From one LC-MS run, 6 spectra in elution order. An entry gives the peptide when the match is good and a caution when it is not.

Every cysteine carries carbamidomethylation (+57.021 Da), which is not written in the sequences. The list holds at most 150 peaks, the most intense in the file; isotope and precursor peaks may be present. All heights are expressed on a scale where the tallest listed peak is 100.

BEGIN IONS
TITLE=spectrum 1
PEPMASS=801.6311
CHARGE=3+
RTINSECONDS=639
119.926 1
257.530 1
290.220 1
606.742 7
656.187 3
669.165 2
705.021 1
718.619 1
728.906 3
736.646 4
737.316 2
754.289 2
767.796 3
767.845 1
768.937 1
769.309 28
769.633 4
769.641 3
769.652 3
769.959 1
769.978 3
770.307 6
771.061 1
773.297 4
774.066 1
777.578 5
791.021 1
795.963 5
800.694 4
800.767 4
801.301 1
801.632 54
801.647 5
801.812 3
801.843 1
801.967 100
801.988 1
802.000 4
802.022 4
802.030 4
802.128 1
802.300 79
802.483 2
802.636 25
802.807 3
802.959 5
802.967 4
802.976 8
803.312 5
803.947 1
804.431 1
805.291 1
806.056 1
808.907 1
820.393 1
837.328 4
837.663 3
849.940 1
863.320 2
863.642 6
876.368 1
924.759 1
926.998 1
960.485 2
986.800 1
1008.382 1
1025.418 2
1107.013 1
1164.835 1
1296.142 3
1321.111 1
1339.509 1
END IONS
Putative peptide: GES[Phospho]AEDKEHEEGRDS[Phospho]EEGPR - 90%
Modified residues: phosphorylation on S3 and phosphorylation on S15
Formula: C87H137N29O47P2
Theoretical neutral mass: 2401.8697 Da
Intensity explained: 16%
Protein match: Hepatoma-derived growth factor-related protein 2 (HDGFL2, Q7Z4V5)
Peak assignments: {"669.165": "b6", "754.289": "y6", "767.796": "b13^2", "795.963": "precursor-NH3^3", "801.632": "precursor^3", "876.368": "y15-H3PO4^2", "1008.382": "y8-NH3", "1025.418": "y8"}

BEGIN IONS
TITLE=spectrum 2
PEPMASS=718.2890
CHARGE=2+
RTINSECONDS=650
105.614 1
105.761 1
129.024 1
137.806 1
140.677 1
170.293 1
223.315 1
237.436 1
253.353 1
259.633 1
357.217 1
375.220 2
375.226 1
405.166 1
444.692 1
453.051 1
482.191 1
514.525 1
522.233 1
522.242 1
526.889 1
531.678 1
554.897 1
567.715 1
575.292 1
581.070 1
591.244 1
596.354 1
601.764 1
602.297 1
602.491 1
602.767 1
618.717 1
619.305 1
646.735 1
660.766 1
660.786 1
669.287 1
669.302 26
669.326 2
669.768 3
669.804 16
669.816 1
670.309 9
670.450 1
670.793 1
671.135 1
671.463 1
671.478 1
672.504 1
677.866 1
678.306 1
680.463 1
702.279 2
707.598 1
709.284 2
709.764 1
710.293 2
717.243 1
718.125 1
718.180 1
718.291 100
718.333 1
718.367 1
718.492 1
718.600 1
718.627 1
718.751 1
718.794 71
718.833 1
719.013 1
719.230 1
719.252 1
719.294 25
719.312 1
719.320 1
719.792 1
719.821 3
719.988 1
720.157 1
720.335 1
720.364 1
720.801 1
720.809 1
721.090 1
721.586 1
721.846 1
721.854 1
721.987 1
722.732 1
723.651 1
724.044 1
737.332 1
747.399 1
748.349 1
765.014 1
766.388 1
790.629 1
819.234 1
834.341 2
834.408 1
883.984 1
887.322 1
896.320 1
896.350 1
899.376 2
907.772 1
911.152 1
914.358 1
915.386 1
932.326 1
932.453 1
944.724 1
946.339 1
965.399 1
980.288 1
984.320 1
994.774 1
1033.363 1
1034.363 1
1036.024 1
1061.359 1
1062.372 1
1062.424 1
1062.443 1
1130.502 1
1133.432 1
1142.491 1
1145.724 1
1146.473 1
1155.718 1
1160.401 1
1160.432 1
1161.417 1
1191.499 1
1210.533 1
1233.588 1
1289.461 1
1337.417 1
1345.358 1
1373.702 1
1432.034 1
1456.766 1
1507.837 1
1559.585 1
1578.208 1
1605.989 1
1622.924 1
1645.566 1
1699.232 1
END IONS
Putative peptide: YRSDS[Phospho]QDEVEK - 99%
Modified residues: phosphorylation on S5
Formula: C55H87N16O27P
Theoretical neutral mass: 1434.5664 Da
Intensity explained: 49%
Protein match: Mitochondrial fission regulator 1 (MTFR1, Q15390)
Peak assignments: {"357.217": "y3-H2O", "375.226": "y3", "482.191": "b8-H3PO4^2", "522.233": "b4", "591.244": "b5-H3PO4", "619.305": "y5", "669.302": "precursor-H3PO4^2", "669.804": "precursor-H3PO4^2 isotope", "670.309": "precursor-H3PO4^2 2nd isotope", "709.284": "precursor-H2O^2", "718.291": "precursor^2", "834.341": "b7-H3PO4", "896.350": "y7-H2O", "914.358": "y7", "932.326": "b7", "1033.363": "a8", "1061.359": "b8", "1062.443": "b9-H3PO4", "1160.432": "b9", "1191.499": "b10-H3PO4", "1289.461": "b10"}

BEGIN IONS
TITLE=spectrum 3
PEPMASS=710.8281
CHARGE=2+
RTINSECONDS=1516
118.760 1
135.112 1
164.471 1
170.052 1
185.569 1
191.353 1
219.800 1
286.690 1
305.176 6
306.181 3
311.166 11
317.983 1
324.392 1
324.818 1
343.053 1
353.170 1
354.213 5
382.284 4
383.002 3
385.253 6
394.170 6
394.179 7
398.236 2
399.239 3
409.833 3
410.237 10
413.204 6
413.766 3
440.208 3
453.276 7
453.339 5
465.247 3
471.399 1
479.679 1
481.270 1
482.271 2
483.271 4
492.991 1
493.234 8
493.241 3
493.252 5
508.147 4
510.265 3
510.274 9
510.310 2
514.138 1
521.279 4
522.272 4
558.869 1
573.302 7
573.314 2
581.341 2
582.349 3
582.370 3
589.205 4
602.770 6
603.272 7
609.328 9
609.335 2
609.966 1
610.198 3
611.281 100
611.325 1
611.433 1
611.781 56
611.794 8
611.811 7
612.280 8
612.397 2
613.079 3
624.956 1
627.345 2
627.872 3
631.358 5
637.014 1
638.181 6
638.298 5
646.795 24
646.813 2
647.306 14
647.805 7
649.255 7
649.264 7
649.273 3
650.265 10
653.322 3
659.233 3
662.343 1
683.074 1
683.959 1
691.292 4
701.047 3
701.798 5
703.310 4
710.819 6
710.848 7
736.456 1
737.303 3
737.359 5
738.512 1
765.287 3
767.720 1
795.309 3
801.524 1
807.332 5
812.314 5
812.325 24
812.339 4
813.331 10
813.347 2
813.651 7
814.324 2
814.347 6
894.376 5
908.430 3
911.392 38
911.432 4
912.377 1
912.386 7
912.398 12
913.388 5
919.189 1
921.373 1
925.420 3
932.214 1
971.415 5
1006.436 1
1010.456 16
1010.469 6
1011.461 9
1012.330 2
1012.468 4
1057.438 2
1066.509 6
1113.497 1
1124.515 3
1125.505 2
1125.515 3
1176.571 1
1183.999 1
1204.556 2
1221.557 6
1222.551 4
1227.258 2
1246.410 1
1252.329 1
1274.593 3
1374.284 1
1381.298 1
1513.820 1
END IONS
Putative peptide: GAAPNVVYTY[Phospho]TGK - 90%; alternatively GAAPNVVY[Phospho]TYTGK - 5%
Modified residues: phosphorylation on Y10
Formula: C61H94N15O22P
Theoretical neutral mass: 1419.6435 Da
Intensity explained: 49%
Protein match: Cleavage and polyadenylation specificity factor subunit 6 (CPSF6, Q16630)
Peak assignments (top candidate): {"305.176": "y3", "394.170": "b5-NH3", "410.237": "int. PNVV", "482.271": "a6", "493.241": "b6-NH3", "508.147": "int. YTY[Phospho]", "510.265": "b6", "573.302": "int. PNVVY", "581.341": "a7", "602.770": "y10-NH3^2", "603.272": "y10-NH3^2 isotope", "609.335": "b7", "611.281": "y10^2", "611.781": "y10^2 isotope", "612.280": "y10^2 2nd isotope", "646.795": "y11^2", "649.255": "y5", "795.309": "y6-NH3", "812.325": "y6", "813.331": "y6 isotope", "894.376": "y7-NH3", "911.392": "y7", "1010.456": "y8", "1011.461": "y8 isotope", "1012.468": "y8 2nd isotope", "1124.515": "y9", "1125.515": "y9 isotope", "1221.557": "y10", "1222.551": "y10 isotope", "1274.593": "y11-H2O"}

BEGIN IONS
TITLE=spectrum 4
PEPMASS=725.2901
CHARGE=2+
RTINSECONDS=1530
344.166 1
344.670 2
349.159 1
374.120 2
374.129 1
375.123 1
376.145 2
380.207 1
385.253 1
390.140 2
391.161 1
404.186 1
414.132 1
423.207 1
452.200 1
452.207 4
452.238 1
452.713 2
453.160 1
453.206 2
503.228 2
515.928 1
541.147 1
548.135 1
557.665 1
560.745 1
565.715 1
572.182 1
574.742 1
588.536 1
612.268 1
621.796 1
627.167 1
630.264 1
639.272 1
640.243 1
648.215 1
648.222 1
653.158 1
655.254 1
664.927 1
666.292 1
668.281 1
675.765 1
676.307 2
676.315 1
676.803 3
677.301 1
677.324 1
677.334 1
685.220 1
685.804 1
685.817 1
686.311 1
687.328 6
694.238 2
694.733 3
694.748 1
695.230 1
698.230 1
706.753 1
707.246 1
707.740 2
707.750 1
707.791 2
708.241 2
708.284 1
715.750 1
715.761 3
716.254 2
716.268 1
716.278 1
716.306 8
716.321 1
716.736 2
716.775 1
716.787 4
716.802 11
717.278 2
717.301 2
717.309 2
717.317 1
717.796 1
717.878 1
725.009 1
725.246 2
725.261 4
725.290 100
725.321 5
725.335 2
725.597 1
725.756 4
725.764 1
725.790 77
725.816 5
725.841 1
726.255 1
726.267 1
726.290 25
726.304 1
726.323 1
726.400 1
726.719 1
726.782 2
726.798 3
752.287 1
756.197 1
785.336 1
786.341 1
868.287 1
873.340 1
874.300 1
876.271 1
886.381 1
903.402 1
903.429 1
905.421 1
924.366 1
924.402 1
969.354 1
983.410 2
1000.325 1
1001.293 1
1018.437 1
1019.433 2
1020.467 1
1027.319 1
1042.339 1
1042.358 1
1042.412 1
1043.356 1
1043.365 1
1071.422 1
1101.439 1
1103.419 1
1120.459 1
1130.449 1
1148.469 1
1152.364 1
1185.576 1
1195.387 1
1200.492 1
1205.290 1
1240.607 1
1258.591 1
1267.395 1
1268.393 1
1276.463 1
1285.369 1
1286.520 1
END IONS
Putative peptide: [Acetyl]-MEEDTDY[Phospho]RIR - 90%
Modified residues: acetylation on the N-terminus and phosphorylation on Y7
Formula: C56H89N16O25PS
Theoretical neutral mass: 1448.5643 Da
Intensity explained: 31%
Protein match: Pseudouridylate synthase PUS7L (PUS7L, Q9H0K6)
Peak assignments: {"414.132": "b3-H2O", "452.207": "y6^2", "452.713": "y6^2 isotope", "648.215": "b5", "676.307": "precursor-H3PO4^2", "676.803": "precursor-H3PO4^2 isotope", "677.301": "precursor-H3PO4^2 2nd isotope", "687.328": "y4", "716.278": "precursor-H2O^2", "716.775": "precursor-NH3^2", "717.278": "precursor-NH3^2 isotope", "725.290": "precursor^2", "785.336": "y5-NH3", "886.381": "y6-NH3", "903.402": "y6", "1018.437": "y7", "1130.449": "y8-NH3"}

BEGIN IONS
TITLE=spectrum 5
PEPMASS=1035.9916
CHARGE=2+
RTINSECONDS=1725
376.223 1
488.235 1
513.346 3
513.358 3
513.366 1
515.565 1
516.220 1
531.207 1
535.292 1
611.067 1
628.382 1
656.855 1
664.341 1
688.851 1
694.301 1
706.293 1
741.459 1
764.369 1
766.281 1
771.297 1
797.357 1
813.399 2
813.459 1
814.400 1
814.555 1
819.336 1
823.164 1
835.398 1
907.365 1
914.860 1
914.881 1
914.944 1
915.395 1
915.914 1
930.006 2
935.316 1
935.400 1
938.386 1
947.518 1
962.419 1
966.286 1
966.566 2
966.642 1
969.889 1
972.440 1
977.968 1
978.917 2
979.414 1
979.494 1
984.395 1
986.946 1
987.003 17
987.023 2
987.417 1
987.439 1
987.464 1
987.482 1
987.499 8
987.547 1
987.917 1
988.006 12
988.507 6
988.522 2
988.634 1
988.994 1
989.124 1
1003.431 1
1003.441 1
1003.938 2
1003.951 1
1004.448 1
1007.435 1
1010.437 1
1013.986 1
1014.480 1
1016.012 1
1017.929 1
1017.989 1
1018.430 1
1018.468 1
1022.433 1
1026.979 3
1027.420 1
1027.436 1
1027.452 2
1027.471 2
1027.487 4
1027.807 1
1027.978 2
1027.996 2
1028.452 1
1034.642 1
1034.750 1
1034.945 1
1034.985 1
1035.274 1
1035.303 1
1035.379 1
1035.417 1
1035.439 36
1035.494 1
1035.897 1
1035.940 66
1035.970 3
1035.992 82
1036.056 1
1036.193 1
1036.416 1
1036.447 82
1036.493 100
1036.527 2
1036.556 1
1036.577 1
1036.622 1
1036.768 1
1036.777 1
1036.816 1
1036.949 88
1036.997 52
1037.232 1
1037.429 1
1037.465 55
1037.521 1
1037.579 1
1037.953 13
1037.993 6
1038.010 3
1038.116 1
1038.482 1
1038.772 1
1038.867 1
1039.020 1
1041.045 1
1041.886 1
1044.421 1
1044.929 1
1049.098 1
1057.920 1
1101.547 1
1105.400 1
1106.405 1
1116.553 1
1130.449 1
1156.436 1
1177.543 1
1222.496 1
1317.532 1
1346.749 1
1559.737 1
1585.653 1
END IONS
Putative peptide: TQLS[Phospho]QGRSS[Phospho]PQLDPLRK - 45%; alternatively T[Phospho]QLSQGRSS[Phospho]PQLDPLRK - 30%; alternatively TQLSQGRS[Phospho]S[Phospho]PQLDPLRK - 5%
Peak assignments (top candidate): {"513.346": "y4", "688.851": "y11^2", "741.459": "y6", "771.297": "b13-NH3^2", "819.336": "b14-H2O^2", "966.566": "y8", "987.003": "precursor-H3PO4^2", "1026.979": "precursor-H2O^2", "1105.400": "b9", "1106.405": "b9 isotope"}

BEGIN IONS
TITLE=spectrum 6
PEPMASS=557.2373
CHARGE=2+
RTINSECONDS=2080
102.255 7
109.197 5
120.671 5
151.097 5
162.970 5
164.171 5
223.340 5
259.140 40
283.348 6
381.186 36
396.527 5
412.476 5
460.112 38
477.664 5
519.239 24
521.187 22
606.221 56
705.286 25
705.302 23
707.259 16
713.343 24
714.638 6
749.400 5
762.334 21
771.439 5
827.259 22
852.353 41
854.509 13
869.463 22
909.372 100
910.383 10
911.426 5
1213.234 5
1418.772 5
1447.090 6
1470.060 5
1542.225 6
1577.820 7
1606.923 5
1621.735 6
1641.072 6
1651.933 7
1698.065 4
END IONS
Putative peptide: GFGFVSY[Phospho]EK - 98%
Modified residues: phosphorylation on Y7
Formula: C50H69N10O17P
Theoretical neutral mass: 1112.4580 Da
Intensity explained: 40%
Protein match: Polyadenylate-binding protein 4 (PABPC4, Q13310)
Peak assignments: {"460.112": "int. SY[Phospho]E", "606.221": "y4", "705.286": "y5", "852.353": "y6", "909.372": "y7", "910.383": "y7 isotope"}

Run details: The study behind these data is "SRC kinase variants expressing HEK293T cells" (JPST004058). Taxon: Homo sapiens. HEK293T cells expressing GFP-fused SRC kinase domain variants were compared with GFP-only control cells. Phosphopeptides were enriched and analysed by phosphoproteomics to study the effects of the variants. Recorded for this sample: strain: HEK293T; material: cell lysate; extract: TiO2 phosphopeptide enrichment. Enzyme used for proteolysis: trypsin.